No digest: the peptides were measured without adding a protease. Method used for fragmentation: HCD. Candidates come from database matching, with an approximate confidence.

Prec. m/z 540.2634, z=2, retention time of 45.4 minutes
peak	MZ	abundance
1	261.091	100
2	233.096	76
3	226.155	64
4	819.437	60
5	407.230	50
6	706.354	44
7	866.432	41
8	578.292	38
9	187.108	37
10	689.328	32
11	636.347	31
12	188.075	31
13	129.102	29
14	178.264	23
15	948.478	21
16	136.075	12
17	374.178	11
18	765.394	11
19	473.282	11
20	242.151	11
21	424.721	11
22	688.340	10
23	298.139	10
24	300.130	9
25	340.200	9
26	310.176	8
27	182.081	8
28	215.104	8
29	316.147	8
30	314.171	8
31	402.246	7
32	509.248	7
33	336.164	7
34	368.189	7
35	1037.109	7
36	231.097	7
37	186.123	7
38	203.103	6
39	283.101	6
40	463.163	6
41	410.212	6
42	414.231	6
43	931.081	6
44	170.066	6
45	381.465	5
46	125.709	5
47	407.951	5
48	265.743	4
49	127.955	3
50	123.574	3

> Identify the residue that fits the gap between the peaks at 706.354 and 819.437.
The spacing comes out at 113.083. That corresponds to leucine or isoleucine (L/I), residue mass 113.084.

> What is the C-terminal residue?
Tyrosine, Y.

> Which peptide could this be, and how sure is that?
MEIQGNPKY (prob. 99%)

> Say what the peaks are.
182.081 = y1 +Y; 310.176 = y2 +K; 407.230 = y3 +P; 578.292 = y5 +GN; 706.354 = y6 +Q; 819.437 = y7 +I; 948.478 = y8 +E; 261.091 = b2 +ME; 374.178 = b3 +I; 689.328 = y6-NH3; 233.096 = a2; 226.155 = internal-PK; 242.151 = internal-IQ; 300.130 = internal-QGN; 340.200 = internal-NPK; 136.075 = immonium Y